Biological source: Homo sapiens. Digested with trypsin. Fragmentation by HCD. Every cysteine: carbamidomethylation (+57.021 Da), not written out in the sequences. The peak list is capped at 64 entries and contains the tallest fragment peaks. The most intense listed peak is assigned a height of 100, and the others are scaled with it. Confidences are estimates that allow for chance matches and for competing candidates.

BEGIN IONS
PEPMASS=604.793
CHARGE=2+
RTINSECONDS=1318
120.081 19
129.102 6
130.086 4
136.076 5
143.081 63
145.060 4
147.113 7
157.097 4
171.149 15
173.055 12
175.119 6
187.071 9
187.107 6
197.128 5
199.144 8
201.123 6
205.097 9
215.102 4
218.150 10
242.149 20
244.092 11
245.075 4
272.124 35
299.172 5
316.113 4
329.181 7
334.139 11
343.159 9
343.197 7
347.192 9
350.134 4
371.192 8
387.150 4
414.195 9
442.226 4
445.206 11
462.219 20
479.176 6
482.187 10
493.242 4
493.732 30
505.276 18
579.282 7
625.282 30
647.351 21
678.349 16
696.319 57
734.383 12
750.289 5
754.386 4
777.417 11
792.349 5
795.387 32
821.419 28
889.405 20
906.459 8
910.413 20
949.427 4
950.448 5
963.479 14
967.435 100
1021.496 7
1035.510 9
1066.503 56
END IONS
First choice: (carb)-VVGDVAYDEAK
How sure: confident
Protein match: C-1-tetrahydrofolate synthase, cytoplasmic (MTHFD1, P11586)
Protein's organism: Homo sapiens
Measured neutral mass: 1207.571 Da
Stretches of unproven order: none
Fragment matches: y1-H2O (129.102), y1-NH3 (130.086), imm(Y) (136.076), b1 (143.081), int. GD-CO (145.060), y1 (147.113), int. VG (157.097), int. GD (173.055), int. DV-CO (187.107), y2-NH3 (201.123), int. DV (215.102), y2 (218.150), b2 (242.149), int. DE (245.075), int. VGD (272.124), b3 (299.172), int. DEA (316.113), y3-H2O (329.181), int. GDVA (343.159), y3 (347.192), int. AYD (350.134), int. VGDV (371.192), b4 (414.195), y4 (462.219), int. AYDE (479.176), y5 (625.282), y6 (696.319), y7 (795.387), y8 (910.413), y9-H2O (949.427), y9 (967.435), y10 (1066.503)